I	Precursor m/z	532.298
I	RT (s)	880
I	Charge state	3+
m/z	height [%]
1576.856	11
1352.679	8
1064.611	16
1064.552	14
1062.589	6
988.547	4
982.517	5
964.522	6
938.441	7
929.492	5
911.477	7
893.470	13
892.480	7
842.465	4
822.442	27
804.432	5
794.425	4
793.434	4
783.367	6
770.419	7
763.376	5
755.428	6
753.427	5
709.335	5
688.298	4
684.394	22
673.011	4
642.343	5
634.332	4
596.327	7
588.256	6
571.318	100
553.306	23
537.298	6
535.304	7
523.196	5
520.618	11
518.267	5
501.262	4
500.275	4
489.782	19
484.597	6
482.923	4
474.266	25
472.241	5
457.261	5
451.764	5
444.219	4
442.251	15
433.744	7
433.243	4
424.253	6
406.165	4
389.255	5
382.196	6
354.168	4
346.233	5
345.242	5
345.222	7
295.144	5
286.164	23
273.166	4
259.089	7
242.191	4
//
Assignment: IKEEIAASS[Dehydrated]LPEAVR (45%)
Annotated peaks: 242.191 -> b2, 286.164 -> y5²⁺, 345.222 -> y3, 474.266 -> y4, 500.275 -> b4, 553.306 -> y5-H2O, 571.318 -> y5, 596.327 -> b5-NH3, 684.394 -> b6, 753.427 -> y7, 755.428 -> b7, 822.442 -> y8-H2O, 842.465 -> b8, 893.470 -> b9-H2O, 911.477 -> b9, 964.522 -> y10-H2O, 982.517 -> y10

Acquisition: Species sampled: Akkermansia muciniphila ATCC BAA-835. The study asks how glycans shape growth and protein expression of Akkermansia muciniphila, Bifidobacterium breve and Bifidobacterium longum in monoculture and pairwise co-culture. Cultures were grown anaerobically for 24 h in BHI base medium alone or with glucose + N-acetylglucosamine, mucin or arabinoxylan, with three biological replicates each, and analysed by label-free proteomics. Sample details: strain: ATCC BAA-835; treatment: monoculture; medium: BHI base medium; material: cell pellet; time: 24 h. The protease here was trypsin. MS used: timsTOF Pro.